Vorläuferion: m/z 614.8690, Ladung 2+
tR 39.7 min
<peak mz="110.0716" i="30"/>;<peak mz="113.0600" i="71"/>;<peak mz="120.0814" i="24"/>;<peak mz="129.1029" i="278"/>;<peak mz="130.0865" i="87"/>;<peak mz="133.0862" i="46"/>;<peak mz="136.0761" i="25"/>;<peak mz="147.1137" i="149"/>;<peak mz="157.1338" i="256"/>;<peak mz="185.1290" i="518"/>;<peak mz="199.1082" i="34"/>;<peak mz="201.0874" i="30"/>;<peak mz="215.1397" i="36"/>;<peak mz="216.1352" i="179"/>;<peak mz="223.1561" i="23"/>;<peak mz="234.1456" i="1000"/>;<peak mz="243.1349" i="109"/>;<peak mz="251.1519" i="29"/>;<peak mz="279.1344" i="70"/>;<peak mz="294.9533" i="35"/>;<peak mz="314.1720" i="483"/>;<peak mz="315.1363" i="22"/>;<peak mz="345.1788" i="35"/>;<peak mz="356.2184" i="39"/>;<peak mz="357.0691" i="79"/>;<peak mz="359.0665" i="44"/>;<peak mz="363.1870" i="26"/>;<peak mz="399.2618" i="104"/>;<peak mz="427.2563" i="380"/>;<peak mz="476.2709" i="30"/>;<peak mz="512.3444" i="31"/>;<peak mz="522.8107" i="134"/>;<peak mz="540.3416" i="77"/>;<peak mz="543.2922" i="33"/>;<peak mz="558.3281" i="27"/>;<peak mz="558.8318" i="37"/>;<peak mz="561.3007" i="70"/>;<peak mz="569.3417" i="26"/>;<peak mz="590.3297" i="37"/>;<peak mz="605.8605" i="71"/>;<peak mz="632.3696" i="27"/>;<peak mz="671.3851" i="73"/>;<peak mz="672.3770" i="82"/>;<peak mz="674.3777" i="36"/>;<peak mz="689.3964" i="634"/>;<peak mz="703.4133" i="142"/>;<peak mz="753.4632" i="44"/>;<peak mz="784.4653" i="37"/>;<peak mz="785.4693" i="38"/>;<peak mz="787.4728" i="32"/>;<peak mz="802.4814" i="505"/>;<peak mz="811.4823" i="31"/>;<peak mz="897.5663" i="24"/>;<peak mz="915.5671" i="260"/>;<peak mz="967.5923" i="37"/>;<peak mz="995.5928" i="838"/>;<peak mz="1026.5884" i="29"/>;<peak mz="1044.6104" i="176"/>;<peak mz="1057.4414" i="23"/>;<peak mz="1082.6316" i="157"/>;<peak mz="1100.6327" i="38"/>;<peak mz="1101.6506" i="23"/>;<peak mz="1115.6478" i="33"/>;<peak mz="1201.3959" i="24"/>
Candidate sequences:
1) LAELIGRLESK (0.99)
Chemical formula: C54H97N15O17; Explained intensity: 86%; Bonds covered: 10 of 10; Protein: N-terminal EF-hand calcium-binding protein 2 (NECAB2, Q7Z6G3); Protein positions: 255-265; Observed mass: 1227.723 Da
Fragment matches:
147.1137: y1+
234.1456: y2+
363.1870: y3+
476.2709: y4+
632.3696: y5+
689.3964: y6+
802.4814: y7+
915.5671: y8+
1044.6104: y9+
522.8107: y9++
1115.6478: y10+
558.3281: y10++
185.1290: b2+
314.1720: b3+
427.2563: b4+
540.3416: b5+
753.4632: b7+
995.5928: b9+
1082.6316: b10+
129.1029: y1-H2O+
130.0865: y1-NH3+
216.1352: y2-H2O+
345.1788: y3-H2O+
671.3851: y6-H2O+
672.3770: y6-NH3+
784.4653: y7-H2O+
157.1338: a2+
399.2618: a4+
512.3444: a5+
967.5923: a9+
605.8605: prec-H2O++
201.0874: AE internal
215.1397: EL-CO internal
243.1349: EL internal
356.2184: ELI internal

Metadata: Organism(s): Homo sapiens. Digestion of the proteins employed trypsin. Which fragmentation method? HCD.